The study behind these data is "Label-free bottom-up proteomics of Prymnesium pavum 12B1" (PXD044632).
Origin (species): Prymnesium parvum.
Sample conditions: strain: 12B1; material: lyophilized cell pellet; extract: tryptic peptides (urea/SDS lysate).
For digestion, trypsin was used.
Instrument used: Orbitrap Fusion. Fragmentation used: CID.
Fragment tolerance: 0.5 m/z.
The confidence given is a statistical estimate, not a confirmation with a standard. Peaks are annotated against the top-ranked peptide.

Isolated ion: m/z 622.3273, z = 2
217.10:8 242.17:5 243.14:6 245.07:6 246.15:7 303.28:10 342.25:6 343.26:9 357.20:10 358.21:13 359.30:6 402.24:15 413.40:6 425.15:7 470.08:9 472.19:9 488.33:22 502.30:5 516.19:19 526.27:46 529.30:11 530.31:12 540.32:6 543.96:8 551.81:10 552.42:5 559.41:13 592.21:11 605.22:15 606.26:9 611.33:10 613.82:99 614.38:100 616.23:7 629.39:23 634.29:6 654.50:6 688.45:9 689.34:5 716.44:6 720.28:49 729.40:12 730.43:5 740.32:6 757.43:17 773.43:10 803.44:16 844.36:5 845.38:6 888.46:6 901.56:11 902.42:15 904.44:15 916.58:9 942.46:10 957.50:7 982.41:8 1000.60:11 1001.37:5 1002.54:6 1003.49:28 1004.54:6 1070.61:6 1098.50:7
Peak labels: 729.40 (y(7)) | 529.30 (y(5)) | 901.56 (y(9)) | 611.33 (y(6)-NH3) | 357.20 (y(3)) | 472.19 (y(4)) | 343.26 (b(4)) | 616.23 (b(7)) | 1002.54 (y(10)) | 243.14 (y(2)-NH3) | 730.43 (y(7) M+1) | 844.36 (y(8))
Proposed sequence: AAVTGDTVGDPLK
Estimated probability: 99%
PTMs: none
Mass error: -4.4 ppm
Cleavages seen: 8 of 12
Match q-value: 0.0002
Measured neutral mass: 1242.640 Da
Order not shown by the fragments: A1-V3, P11-K13